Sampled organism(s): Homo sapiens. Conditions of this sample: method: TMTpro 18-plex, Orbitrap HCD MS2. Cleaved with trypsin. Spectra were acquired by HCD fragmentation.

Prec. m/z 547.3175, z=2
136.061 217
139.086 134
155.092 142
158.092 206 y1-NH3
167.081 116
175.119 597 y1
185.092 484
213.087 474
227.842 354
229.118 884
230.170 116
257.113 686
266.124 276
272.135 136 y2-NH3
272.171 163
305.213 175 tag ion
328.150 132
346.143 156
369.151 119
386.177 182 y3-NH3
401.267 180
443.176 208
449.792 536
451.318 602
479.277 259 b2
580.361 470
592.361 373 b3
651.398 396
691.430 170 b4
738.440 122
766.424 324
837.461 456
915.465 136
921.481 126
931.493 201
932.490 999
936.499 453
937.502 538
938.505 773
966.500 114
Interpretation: (+304.21)-SSLVNNR (90%)
Formula: C39[13C]7H81N13[15N]2O15
Theoretical neutral mass: 1092.6212 Da
Precursor mass error: -0.7 ppm
Matched intensity: 16%
Cleavages seen: 4 of 6
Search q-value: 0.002
Measured neutral mass: 1092.620 Da
Stretches of unproven order: S1-S2